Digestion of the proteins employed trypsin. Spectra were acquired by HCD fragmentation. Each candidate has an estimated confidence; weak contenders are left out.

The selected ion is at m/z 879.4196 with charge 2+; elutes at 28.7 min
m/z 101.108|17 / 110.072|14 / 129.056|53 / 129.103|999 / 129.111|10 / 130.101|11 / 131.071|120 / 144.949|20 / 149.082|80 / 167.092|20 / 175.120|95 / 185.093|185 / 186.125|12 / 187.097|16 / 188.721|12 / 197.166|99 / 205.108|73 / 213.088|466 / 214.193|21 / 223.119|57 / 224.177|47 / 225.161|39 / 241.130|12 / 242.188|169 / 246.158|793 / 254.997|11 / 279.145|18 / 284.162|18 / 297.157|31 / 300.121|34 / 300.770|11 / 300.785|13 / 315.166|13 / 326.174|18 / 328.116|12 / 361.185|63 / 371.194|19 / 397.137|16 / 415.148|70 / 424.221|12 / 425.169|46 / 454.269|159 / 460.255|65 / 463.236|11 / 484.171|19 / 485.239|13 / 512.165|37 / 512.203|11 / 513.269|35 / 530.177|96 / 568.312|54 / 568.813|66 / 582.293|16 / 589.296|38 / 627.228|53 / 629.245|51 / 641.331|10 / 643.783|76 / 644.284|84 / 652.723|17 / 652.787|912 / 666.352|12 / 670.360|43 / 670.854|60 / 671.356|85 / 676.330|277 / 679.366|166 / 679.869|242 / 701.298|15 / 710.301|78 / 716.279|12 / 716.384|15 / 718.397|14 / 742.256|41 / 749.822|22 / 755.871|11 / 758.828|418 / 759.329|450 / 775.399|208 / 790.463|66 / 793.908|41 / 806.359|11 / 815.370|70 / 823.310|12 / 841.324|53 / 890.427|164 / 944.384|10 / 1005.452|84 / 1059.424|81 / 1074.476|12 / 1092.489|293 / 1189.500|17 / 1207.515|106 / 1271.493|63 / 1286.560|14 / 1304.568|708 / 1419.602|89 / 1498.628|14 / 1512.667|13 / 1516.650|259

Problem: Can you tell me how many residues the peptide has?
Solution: Peptide length = 16 residues.

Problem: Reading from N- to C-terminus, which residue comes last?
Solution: Arginine, written R.

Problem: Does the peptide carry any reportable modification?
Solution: None.

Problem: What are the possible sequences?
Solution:
- KIPDPDSDDVSEVDAR | 0.99

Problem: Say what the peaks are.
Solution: a1 101.108, y1 175.120, internal PD-CO 185.093, internal PD 213.088, a2 214.193, b2-H2O 224.177, b2-NH3 225.161, b2 242.188, y2 246.158, internal PDS 300.121, internal IPD 326.174, internal DPD 328.116, y3 361.185, internal DPDS 415.148, internal PDPD 425.169, b4 454.269, y4 460.255, internal PDPDS 512.203, internal PDSDD 530.177, y5 589.296, internal PDPDSD 627.228, internal PDSDDV 629.245, y12-H2O++ 643.783, y12-H2O++ iso1 644.284, y12++ 652.787, b6 666.352, y6 676.330, y13-H2O++ 701.298, y13++ 710.301, y14-H2O++ 749.822, y14++ 758.828, y14++ iso1 759.329, y7 775.399, y15-H2O++ 806.359, y15++ 815.370, y8 890.427, y9 1005.452, y10-H2O 1074.476, y10 1092.489, y11-H2O 1189.500, y11 1207.515, y12-H2O 1286.560, y12 1304.568, y13 1419.602, y14-H2O 1498.628, b14 1512.667, y14 1516.650

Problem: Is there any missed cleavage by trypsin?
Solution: n = 1; after K1.